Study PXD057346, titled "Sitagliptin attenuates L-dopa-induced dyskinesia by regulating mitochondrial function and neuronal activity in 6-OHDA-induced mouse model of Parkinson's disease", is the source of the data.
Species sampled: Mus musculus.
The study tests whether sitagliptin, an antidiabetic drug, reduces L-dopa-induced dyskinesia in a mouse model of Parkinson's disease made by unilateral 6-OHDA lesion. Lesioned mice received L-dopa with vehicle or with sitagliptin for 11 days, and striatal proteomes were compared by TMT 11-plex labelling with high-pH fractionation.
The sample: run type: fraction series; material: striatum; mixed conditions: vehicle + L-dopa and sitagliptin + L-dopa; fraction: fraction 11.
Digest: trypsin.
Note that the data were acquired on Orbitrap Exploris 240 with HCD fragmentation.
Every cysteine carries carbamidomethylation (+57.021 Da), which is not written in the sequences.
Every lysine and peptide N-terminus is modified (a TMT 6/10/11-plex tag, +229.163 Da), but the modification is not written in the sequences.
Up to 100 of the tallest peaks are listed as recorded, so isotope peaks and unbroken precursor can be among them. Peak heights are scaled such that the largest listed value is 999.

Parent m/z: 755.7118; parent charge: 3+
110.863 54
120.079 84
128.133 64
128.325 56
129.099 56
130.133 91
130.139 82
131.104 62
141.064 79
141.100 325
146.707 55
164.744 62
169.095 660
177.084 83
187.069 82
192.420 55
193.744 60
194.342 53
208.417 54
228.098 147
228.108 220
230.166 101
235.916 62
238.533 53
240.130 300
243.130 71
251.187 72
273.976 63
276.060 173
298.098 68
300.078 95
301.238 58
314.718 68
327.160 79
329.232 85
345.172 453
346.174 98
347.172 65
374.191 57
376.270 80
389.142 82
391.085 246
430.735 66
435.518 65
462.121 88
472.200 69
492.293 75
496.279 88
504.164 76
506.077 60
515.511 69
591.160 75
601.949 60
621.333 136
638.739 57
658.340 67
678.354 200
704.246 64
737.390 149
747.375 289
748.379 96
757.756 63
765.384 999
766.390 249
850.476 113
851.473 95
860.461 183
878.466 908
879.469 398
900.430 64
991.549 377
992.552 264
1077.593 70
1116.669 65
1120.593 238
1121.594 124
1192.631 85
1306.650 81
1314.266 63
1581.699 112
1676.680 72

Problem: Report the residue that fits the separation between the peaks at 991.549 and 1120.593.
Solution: A difference of 129.044 is observed; it matches glutamate (E), residue mass 129.043.

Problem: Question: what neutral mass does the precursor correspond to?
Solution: That works out to 2264.114 Da: (m/z − 1.00728) × 3.

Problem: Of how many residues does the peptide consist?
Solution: It contains 19 residues.

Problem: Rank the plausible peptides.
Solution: VYEGSILEADCDILIPAAS
Estimated confidence: 99%

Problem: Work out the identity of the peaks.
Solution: 128.133 is reporter | 130.133 is reporter | 130.139 is reporter | 141.100 is int PA-CO | 169.095 is int PA | 177.084 is y2 | 187.069 is int EG | 230.166 is tag ion | 240.130 is int PAA | 243.130 is int LE | 276.060 is int DC | 301.238 is a1 | 327.160 is y4-H2O | 329.232 is b1 | 345.172 is y4 | 346.174 is y4 M+1 | 389.142 is int CDI | 391.085 is int DCD | 462.121 is int ADCD | 492.293 is b2 | 504.164 is int DCDI | 621.333 is b3 | 678.354 is b4 | 737.390 is a5 | 747.375 is b5-H2O | 748.379 is b5-H2O M+1 | 765.384 is b5 | 766.390 is b5 M+1 | 850.476 is a6 | 851.473 is a6 M+1 | 860.461 is b6-H2O | 878.466 is b6 | 879.469 is b6 M+1 | 991.549 is b7 | 992.552 is b7 M+1 | 1120.593 is b8 | 1121.594 is b8 M+1 | 1306.650 is b10 | 1581.699 is b12

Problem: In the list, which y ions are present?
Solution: y2 and y4.

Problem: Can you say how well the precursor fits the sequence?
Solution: The calculated m/z equals 755.7222; accordingly, the error equals -13.8 ppm.

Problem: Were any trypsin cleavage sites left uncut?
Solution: Zero.

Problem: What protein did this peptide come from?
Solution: Glutamate dehydrogenase 1, mitochondrial (Glud1, P26443), residues 366 to 384.